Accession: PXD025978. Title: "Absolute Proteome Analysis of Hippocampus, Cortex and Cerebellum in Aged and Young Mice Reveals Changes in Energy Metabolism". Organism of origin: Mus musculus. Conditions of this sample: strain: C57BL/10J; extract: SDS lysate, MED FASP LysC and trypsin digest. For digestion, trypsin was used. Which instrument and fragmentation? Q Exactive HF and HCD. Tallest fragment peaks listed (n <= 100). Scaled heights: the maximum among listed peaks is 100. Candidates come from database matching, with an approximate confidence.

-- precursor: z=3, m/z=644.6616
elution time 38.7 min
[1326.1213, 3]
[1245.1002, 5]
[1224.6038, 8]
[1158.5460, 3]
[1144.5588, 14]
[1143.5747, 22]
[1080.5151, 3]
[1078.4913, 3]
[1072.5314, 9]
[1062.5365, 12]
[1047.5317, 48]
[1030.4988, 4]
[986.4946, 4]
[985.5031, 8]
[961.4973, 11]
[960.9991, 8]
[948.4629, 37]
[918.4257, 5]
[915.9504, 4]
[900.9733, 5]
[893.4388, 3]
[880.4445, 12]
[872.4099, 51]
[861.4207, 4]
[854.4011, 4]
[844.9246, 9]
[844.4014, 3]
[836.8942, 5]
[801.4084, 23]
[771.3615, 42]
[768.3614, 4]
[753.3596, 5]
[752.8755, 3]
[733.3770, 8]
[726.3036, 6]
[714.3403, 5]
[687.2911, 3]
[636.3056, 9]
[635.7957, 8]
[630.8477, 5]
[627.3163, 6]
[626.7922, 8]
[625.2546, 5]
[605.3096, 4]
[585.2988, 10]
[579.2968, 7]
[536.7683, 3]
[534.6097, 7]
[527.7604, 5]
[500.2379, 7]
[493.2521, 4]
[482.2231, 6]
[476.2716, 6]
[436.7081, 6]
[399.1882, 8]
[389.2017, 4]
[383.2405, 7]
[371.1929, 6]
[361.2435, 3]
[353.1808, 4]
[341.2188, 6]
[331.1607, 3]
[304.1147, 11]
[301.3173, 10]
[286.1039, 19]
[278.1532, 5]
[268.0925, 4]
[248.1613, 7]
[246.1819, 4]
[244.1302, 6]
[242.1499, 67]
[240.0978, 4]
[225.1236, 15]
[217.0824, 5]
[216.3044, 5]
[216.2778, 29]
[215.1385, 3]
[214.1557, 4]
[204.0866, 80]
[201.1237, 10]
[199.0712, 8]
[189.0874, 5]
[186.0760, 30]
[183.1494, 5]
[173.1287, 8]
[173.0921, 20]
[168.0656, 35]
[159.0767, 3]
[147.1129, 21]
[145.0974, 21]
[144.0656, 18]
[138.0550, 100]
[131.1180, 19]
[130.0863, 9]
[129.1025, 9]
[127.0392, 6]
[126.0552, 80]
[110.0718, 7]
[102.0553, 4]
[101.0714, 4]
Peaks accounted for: y1 (147.11); y15(2+) (801.41); y16(2+) (844.92); y17(2+) (880.44); b2 (173.09); b3 (244.13); b4 (331.16); b18(2+) (893.44); y1-18 (129.10); y1-17 (130.09); a2 (145.10); imm(Q) (101.07); imm(E) (102.06)
Peptide call: TAASPGAERTVSEASELQK
Estimated probability: 90%
Other contenders: none close
PTMs: none
Formula: C79H134N24O32
Precursor mass error: +1.7 ppm
Bond coverage: 4 of 18
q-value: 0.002
Taxon: Mus musculus
Probable co-eluting peptide: LQVSQQEDITK/2 at m/z 644.84, with b2 (242.15); y2 (248.16); b3 (341.22); y3 (361.24); y4 (476.27); y5 (605.31); y6 (733.38); y8 (948.46); y9 (1047.53)